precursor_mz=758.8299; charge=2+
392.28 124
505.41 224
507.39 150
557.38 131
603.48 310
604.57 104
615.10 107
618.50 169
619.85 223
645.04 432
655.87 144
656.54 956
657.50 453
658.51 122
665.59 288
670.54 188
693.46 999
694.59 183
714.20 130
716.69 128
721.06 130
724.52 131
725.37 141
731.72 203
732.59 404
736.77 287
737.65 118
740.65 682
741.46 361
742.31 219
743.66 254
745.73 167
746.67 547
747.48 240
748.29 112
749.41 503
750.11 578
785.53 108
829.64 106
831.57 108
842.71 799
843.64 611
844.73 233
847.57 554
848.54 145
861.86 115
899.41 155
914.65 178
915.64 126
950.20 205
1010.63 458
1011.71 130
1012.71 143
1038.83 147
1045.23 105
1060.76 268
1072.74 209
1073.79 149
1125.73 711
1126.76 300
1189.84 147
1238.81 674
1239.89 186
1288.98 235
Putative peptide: MFIDYDEPETEK - 99%
PTMs: none
Elemental formula: C67H97N13O25S
Error: +0.9 ppm
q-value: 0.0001
Protein's organism: Selaginella moellendorffii
Neutral mass: 1515.645 Da
Order not fixed by the main ion series: P8-K12
Matched peaks:
603.48  y5
732.59  y6
847.57  y7
1010.63  y8
1125.73  y9
1238.81  y10
693.46  y11^2
392.28  b3
507.39  b4
670.54  b5
785.53  b6
914.65  b7
750.11  precursor-18^2
604.57  y5 M+1
848.54  y7 M+1
915.64  b7 M+1
1011.71  y8 M+1
1126.76  y9 M+1
1239.89  y10 M+1

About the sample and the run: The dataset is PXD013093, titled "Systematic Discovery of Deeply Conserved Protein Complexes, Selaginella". The origin of the sample is Selaginella moellendorffii. Experimental condition: run type: fraction series; material: green tissue; extract: native protein extract, size exclusion chromatography; fraction: SEC fraction 20. The proteins underwent trypsin digestion. The instrument in this experiment was Orbitrap Fusion Lumos. Expect fragment mass errors of up to 0.5 m/z.